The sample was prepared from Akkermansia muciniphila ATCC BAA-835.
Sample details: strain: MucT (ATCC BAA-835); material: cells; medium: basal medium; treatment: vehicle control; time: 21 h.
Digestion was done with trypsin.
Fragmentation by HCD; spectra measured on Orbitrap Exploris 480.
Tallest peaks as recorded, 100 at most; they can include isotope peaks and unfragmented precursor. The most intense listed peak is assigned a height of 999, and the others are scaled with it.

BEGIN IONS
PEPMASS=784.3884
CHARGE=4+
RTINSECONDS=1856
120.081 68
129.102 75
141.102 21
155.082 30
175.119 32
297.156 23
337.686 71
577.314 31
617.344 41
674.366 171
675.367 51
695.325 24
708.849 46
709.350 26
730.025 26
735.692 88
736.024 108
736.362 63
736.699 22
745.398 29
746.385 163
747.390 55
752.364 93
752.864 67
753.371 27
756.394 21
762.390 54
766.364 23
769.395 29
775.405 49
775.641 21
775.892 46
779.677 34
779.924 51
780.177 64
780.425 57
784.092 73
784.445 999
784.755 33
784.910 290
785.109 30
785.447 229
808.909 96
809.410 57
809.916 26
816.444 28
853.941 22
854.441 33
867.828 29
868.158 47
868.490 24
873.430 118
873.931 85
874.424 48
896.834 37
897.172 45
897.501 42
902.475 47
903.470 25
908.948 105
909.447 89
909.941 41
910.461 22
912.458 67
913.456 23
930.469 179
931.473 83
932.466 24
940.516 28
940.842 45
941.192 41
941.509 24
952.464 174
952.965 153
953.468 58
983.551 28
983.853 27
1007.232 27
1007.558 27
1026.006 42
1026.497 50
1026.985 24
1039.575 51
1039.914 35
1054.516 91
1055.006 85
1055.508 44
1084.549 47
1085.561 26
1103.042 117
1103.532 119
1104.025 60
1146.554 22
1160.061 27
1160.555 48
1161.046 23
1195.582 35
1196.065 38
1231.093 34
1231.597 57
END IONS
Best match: LRFAEEPSPGFSAELSGREEEAAPSIAMR
Assignment confidence: 0.99
Other possibilities: nothing close
Mods: none
Chemical formula: C135H212N38O46S
Theoretical neutral mass: 3133.5139 Da
Mass error: +3.4 ppm
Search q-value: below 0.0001
Species: Akkermansia muciniphila
Fragment matches: b8 at 930.469, y18(2+) at 952.464, y6 at 674.366, b6 at 746.385, y18(2+) isotope at 952.965, y16(2+) at 873.430, y21(2+) at 1103.042, y21(3+) isotope at 736.024, y17(2+) at 908.948, y15(2+) at 808.909, y14(2+) at 752.364, y20(2+) at 1054.516, y17(2+) isotope at 909.447, y21(3+) at 735.692, y16(2+) isotope at 873.931, b8 isotope at 931.473, y6(2+) at 337.686, immonium F at 120.081, b8-H2O at 912.458, y14(2+) isotope at 752.864, y21(3+) 2nd isotope at 736.362, y18(2+) 2nd isotope at 953.468, y15(2+) isotope at 809.410, b11 at 1231.597, b6 isotope at 747.390, y6 isotope at 675.367, b21(2+) isotope at 1160.555, b10 at 1084.549, a8 at 902.475, y13(2+) at 708.849, y19(2+) at 1026.006, b5 at 617.344, y17(2+) 2nd isotope at 909.941, b22(2+) at 1195.582, b23(2+) at 1231.093, y1 at 175.119, y5 at 577.314, int PG at 155.082, y7 at 745.398, y8 at 816.444, b21(2+) at 1160.061, y14(2+) 2nd isotope at 753.371, y13(2+) isotope at 709.350, b10 isotope at 1085.561, y15(2+) 2nd isotope at 809.916, a8 isotope at 903.470, b8-H2O isotope at 913.456, y21(3+) 3rd isotope at 736.699, y22(2+) at 1146.554